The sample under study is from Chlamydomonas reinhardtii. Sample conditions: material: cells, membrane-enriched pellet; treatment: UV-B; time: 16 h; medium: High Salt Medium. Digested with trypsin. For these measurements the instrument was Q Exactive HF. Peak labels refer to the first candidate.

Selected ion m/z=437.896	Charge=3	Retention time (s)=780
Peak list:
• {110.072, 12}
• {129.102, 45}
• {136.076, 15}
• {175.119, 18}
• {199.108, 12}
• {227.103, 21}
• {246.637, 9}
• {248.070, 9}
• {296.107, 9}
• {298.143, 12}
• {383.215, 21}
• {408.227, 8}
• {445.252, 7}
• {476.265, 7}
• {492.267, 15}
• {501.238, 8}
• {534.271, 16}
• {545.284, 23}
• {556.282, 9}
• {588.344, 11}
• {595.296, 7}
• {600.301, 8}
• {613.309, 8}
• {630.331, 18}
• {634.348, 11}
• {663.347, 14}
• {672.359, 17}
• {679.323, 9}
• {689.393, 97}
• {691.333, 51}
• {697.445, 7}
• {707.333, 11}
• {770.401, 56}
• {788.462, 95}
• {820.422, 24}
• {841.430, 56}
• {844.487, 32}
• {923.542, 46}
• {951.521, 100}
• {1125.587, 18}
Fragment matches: y5 = 588.344, y6 +T = 689.393, y7 +V = 788.462, y8 +Y = 951.521, y8^2+ = 476.265, y9^2+ +C(+57.02) = 556.282, y1-H2O = 129.102, y6-NH3 = 672.359, Y immonium = 136.076
Best match: ISC(+57.02)YVTVRGEK (prob. 0.99)
Modifications: carbamidomethylation on C3; Formula: C56H94N16O18S; Share of listed intensity explained: 41%; Bonds covered: 5 of 10